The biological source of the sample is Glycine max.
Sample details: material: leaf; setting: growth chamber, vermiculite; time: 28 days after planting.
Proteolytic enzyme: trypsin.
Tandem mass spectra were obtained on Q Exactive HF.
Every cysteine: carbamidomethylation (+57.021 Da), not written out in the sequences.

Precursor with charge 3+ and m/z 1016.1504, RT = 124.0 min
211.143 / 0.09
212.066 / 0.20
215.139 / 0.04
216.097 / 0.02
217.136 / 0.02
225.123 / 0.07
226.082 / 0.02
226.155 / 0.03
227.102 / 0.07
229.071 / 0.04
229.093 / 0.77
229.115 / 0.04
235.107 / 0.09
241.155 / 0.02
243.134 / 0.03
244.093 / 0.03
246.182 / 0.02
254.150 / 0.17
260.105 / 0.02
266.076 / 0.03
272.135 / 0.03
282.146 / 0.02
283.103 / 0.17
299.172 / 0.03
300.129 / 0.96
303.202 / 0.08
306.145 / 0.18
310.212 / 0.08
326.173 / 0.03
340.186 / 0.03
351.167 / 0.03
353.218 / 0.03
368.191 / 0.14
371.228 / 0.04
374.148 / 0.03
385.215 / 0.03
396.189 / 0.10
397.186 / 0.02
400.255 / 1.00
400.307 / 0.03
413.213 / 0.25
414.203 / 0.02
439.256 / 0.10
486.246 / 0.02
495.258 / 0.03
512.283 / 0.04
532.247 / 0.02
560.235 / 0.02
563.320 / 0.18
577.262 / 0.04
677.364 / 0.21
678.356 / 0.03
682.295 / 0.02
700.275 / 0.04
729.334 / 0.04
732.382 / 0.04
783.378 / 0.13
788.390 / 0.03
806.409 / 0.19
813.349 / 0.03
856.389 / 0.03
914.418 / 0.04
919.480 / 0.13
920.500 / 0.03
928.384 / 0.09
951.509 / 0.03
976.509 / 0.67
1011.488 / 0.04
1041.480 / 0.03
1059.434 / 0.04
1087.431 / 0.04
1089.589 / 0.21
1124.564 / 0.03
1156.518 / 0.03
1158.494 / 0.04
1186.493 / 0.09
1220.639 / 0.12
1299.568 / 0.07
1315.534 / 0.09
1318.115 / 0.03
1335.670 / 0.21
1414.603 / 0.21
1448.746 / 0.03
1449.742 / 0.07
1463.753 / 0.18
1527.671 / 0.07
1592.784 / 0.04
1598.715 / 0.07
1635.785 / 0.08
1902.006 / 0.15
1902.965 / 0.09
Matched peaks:
212.066 → b2-NH3
215.139 → internal-EI-CO
216.097 → internal-NE-CO
225.123 → internal-EI-H2O
226.082 → internal-NE-H2O
229.093 → b2
243.134 → internal-EI
244.093 → internal-NE
246.182 → y2
254.150 → internal-PGV
260.105 → internal-VC
272.135 → a3
283.103 → b3-NH3
299.172 → internal-NAI
300.129 → b3
303.202 → y3
374.148 → internal-VCN
396.189 → b4-NH3
400.255 → y4
413.213 → b4
495.258 → b5-NH3
512.283 → b5
563.320 → y5
677.364 → y6
788.390 → y7-H2O
806.409 → y7
856.389 → b15(2+)
919.480 → y8
976.509 → y9
1089.589 → y10
1220.639 → y11
1335.670 → y12
1448.746 → y13
1598.715 → b14
Sequence: NNAIVCNIGHFDNEIDMLGLENYPGVK, confident, 99%
Elemental formula: C132H204N36O43S2
Calculated mass: 3045.4324 Da
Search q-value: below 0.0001
Observed mass: 3045.429 Da
Residues the ladder does not order: C6-E14, V26-K27